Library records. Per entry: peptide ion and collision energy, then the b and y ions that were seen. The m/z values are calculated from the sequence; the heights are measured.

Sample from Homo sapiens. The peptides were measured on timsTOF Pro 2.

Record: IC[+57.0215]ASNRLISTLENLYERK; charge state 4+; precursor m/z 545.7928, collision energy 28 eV
351.671,51 (b6++)
408.213,88 (b7++)
411.727,100 (y6++)
558.795,34 (b10++)
595.320,26 (y4+)
626.830,52 (y10++)
679.858,40 (b12++)
708.404,38 (y5+)
736.880,47 (b13++)
793.422,66 (b14++)
815.419,33 (b7+)
822.447,36 (y6+)
928.503,36 (b8+)
951.489,25 (y7+)
1116.583,10 (b10+)
1252.653,30 (y10+)

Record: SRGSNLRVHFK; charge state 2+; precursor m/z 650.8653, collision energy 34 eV
431.240,100 (y3+)
530.309,74 (y4+)
799.494,82 (y6+)
1000.569,27 (y8+)
1057.590,47 (y9+)

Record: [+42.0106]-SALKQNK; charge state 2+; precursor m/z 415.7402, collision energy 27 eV
314.171,38 (b3+)
389.214,76 (y3+)
442.266,47 (b4+)
517.309,100 (y4+)
630.393,54 (y5+)
684.367,69 (b6+)
701.430,39 (y6+)

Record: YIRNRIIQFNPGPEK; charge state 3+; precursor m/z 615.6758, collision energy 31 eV
277.155,23 (b2+)
352.204,43 (b5++)
373.208,26 (y3+)
430.230,33 (y4+)
527.282,23 (y5+)
529.317,31 (b8++)
547.299,40 (b4+)
602.851,27 (b9++)
659.873,37 (b10++)
736.910,100 (b12++)
788.394,17 (y7+)
849.957,23 (b14++)
916.452,24 (y8+)
929.568,15 (b7+)

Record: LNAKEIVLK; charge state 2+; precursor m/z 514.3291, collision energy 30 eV
260.197,63 (y2+)
299.171,55 (b3+)
359.265,28 (y3+)
427.266,74 (b4+)
472.349,72 (y4+)
556.309,30 (b5+)
601.392,100 (y5+)
669.393,83 (b6+)
729.487,88 (y6+)
768.461,76 (b7+)
881.545,58 (b8+)

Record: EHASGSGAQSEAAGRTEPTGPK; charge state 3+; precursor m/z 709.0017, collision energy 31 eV
267.109,24 (b2+)
569.231,42 (b6+)
750.376,49 (y15++)
778.887,42 (y16++)
822.403,34 (y17++)
850.914,43 (y18++)
894.430,22 (y19++)
912.909,28 (b19++)
929.948,100 (y20++)
1013.537,35 (y10+)

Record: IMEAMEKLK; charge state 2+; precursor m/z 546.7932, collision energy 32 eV
245.132,46 (b2+)
374.174,60 (b3+)
388.292,40 (y3+)
517.334,33 (y4+)
648.375,20 (y5+)
705.295,39 (b6+)
719.412,43 (y6+)
833.390,17 (b7+)
848.455,100 (y7+)
979.495,37 (y8+)

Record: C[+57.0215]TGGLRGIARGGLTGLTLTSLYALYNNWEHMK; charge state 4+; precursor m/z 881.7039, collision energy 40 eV
278.153,64 (y2+)
415.212,45 (y3+)
544.255,59 (y4+)
617.787,61 (y9++)
635.346,67 (b13++)
815.419,40 (b8+)
821.446,100 (b17++)
844.377,43 (y6+)
877.988,50 (b18++)
928.512,34 (b19++)
958.420,19 (y7+)
992.485,45 (y16++)
1028.570,32 (b21++)
1121.483,32 (y8+)
1145.620,49 (b23++)
1202.162,40 (b24++)
1234.567,21 (y9+)
1305.604,5 (y10+)
1468.668,39 (y11+)

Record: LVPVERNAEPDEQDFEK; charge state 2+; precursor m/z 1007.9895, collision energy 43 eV
795.352,41 (y6+)
808.468,54 (b7+)
1007.432,60 (y8+)
1008.547,100 (b9+)
1136.474,77 (y9+)
1207.511,22 (y10+)
1220.627,62 (b11+)
1592.755,34 (b14+)